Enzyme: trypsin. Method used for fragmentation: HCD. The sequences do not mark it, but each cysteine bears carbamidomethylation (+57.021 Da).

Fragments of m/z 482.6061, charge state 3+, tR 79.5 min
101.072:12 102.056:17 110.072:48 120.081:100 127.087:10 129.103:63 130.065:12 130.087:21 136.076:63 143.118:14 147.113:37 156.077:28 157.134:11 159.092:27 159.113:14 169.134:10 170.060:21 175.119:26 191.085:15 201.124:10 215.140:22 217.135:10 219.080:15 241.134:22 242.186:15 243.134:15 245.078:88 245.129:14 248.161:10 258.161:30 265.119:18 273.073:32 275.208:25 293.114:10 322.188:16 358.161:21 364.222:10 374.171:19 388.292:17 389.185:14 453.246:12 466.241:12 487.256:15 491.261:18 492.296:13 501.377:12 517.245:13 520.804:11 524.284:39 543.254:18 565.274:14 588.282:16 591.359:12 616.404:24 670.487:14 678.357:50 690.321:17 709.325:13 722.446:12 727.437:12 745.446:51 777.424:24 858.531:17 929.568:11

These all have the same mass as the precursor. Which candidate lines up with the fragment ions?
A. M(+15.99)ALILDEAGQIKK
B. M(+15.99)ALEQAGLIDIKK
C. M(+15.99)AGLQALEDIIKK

Answer: C
For the b and y ions, the match counts are 4 for A, 5 for B and 12 for C.

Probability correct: 0.99
Peaks accounted for:
  147.11 y1
  275.21 y2
  388.29 y3
  501.38 y4
  616.40 y5
  745.45 y6
  858.53 y7
  929.57 y8
  219.08 b2
  389.19 b4
  517.25 b5
  588.28 b6
  129.10 y1-H2O
  130.09 y1-NH3
  727.44 y6-H2O
  364.22 y6-H2O 2+
  520.80 y9-NH3 2+
  453.25 b5-CH4SO
  524.28 b6-CH4SO
  191.09 a2
  358.16 int(LED)
  101.07 Imm-Q
  102.06 Imm-E